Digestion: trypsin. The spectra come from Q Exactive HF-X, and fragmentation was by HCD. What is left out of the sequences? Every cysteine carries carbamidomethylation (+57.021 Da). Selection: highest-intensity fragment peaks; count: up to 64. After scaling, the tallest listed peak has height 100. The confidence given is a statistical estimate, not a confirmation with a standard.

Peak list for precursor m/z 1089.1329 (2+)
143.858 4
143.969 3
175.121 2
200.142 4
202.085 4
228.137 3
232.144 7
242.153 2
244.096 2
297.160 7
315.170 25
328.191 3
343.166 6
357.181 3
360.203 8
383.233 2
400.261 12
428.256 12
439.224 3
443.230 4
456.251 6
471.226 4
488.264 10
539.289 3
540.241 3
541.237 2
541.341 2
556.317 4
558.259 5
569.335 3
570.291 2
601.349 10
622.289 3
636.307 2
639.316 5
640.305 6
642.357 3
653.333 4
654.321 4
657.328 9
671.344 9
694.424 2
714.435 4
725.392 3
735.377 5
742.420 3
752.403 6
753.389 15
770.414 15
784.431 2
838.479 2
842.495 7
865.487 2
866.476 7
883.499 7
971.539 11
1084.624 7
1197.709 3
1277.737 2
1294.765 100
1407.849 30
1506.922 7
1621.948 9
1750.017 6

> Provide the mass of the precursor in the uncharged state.
Neutral mass = 2 × (m/z − 1.00728) = 2176.251 Da.

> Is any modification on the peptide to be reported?
No modification to report.

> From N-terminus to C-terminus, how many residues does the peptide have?
Peptide length = 19 residues.

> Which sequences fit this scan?
ISNIQDVLPLLEQILQQGR (very high, 99%)

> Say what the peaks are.
175.121 [y1], 232.144 [y2], 360.203 [y3], 488.264 [y4], 601.349 [y5], 714.435 [y6], 842.495 [y7], 971.539 [y8], 1084.624 [y9], 1197.709 [y10], 1294.765 [y11], 1407.849 [y12], 1506.922 [y13], 1621.948 [y14], 1750.017 [y15], 315.170 [b3], 428.256 [b4], 556.317 [b5], 671.344 [b6], 770.414 [b7], 883.499 [b8], 1277.737 [y11-NH3], 297.160 [b3-H2O], 539.289 [b5-NH3], 653.333 [b6-H2O], 654.321 [b6-NH3], 752.403 [b7-H2O], 753.389 [b7-NH3], 865.487 [b8-H2O], 866.476 [b8-NH3], 400.261 [a4], 742.420 [a7], 200.142 [internal NI-CO], 202.085 [internal SN], 228.137 [internal NI], 242.153 [internal IQ], 244.096 [internal QD], 328.191 [internal DVL], 343.166 [internal QDV], 357.181 [internal IQD], 443.230 [internal SNIQ], 456.251 [internal IQDV], 471.226 [internal NIQD], 694.424 [internal PLLEQI]

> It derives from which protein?
Chaperonin GroEL (groL, A0A5F0MH59, Carnobacterium divergens), residues 225 to 243 (shared; other genes: 1).

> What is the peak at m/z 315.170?
The signal at m/z 315.170 is annotated b3: the first 3 residues (ISN), charge 1+.

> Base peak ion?
The ion observed at m/z 1294.765 is y11. It represents the last 11 residues (PLLEQILQQGR), charge 1+.

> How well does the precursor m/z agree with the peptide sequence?
The error is +13.6 ppm relative to the theoretical m/z of 1089.1181.